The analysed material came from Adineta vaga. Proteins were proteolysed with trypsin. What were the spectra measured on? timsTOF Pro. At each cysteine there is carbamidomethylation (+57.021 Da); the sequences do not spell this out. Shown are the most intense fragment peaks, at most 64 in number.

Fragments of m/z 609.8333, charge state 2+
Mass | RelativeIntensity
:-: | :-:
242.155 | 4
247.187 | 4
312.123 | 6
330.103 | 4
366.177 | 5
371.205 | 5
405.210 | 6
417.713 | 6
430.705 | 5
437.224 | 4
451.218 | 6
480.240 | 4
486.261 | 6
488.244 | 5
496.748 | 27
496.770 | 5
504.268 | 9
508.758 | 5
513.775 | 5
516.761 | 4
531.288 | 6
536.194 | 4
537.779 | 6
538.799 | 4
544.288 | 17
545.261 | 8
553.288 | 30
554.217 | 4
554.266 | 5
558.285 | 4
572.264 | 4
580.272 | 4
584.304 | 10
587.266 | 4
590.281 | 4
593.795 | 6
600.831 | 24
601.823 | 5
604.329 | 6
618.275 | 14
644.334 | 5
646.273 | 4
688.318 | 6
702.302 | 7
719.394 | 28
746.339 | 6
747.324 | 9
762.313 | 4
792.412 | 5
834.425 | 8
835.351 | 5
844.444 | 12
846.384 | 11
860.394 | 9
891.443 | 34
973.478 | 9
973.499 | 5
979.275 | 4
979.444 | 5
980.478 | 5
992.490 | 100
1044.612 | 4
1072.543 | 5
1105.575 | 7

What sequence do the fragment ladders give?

Precursor at m/z 609.8333 and 2+, hence neutral mass 1217.652 Da.

We read the y series from the C-terminus, starting from water plus a proton (19.018):
y? 504.268: +485.250 = a gap of unknown composition
y? 719.394: +215.126 = a gap, perhaps K + S
y? 834.425: +115.031 = D
y? 891.443: +57.018 = G
y? 992.490: +101.047 = T
y? 1105.575: +113.085 = L/I
End of the y ladder to MH+: 113.08 = L/I

In the b series, reading runs from the N-terminus and begins at a proton (1.007):
b? 844.444: +843.437 = a gap of unknown composition
b? 973.478: +129.034 = E
b? 1072.543: +99.065 = V
Step from the final b ion to the whole peptide (MH+ - H2O): 128.11 = K

From b 844.444, y 504.268 and the neutral mass: 129.05 = E

Result: LLTGD<215.126>EEVK, incomplete where a mass is shown. L stands for leucine or isoleucine, which have the same mass.

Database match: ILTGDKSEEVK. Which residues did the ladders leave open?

The gap of 215.126 is KS, calculated 215.127.
Whole peptide: calculated 1217.650 Da, measured 1217.652.

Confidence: 99%
Peak labels:
417.713	y(7)++
437.224	y(8)-H2O++
486.261	y(4)-H2O
488.244	y(9)-NH3++
496.748	y(9)++
504.268	y(4)
544.288	y(10)-H2O++
553.288	y(10)++
600.831	parent-H2O++
719.394	y(6)
834.425	y(7)
844.444	b(8)
891.443	y(8)
973.478	b(9)
992.490	y(9)
1072.543	b(10)
1105.575	y(10)